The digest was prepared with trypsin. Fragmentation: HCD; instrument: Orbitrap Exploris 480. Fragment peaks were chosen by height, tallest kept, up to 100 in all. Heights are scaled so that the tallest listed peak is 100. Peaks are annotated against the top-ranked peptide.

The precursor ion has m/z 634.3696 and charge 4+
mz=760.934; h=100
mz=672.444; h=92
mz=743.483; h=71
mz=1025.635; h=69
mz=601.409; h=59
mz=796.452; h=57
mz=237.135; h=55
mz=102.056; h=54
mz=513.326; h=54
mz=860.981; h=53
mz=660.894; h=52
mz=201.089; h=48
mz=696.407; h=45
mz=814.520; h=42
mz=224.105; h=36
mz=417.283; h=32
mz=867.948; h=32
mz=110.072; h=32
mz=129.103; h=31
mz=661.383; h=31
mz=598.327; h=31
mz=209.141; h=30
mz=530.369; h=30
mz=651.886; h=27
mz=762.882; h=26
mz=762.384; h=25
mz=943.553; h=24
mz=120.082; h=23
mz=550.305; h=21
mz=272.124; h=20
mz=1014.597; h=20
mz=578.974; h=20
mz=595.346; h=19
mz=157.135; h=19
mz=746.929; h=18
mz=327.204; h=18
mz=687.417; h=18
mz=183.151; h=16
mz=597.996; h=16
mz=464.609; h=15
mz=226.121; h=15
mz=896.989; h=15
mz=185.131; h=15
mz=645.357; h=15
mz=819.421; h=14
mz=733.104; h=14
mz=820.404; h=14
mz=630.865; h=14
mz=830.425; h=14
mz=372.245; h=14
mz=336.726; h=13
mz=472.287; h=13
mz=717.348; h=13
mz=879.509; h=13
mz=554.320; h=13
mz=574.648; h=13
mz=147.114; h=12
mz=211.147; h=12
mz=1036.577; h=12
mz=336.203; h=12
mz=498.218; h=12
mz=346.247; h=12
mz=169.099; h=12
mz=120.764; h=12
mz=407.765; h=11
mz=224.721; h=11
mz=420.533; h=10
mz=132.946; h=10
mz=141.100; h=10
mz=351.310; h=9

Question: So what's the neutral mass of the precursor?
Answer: The calculation (m/z − 1.00728) × 4 returns 2533.449 Da.

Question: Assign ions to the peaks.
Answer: 102.056 -> imm E; 110.072 -> imm H; 120.082 -> imm F; 129.103 -> y1-H2O; 147.114 -> y1; 157.135 -> internal LA-CO; 169.099 -> internal PA; 185.131 -> internal LA; 201.089 -> internal AE; 209.141 -> a2; 237.135 -> b2; 272.124 -> internal AEA; 327.204 -> internal AAAL; 336.203 -> b3; 336.726 -> y7(2+); 346.247 -> y3; 372.245 -> y8(2+); 407.765 -> y9(2+); 417.283 -> y4; 464.609 -> b13(3+); 472.287 -> y10(2+); 530.369 -> y5; 550.305 -> b5; 595.346 -> b11-H2O(2+); 597.996 -> b17(3+); 598.327 -> b17(3+) M+1; 601.409 -> y6; 645.357 -> b19(3+); 651.886 -> b12-H2O(2+); 660.894 -> b12(2+); 661.383 -> b6-NH3; 672.444 -> y7; 687.417 -> b13-H2O(2+); 696.407 -> b13(2+); 743.483 -> y8; 760.934 -> b14(2+); 796.452 -> b15(2+); 814.520 -> y9; 860.981 -> b16(2+); 943.553 -> y10; 1014.597 -> y11

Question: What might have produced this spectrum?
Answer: HVVVDKPAFLTLAEAEAAAALAAKK
Confidence in the match: 0.99
Alternative assignments: n/a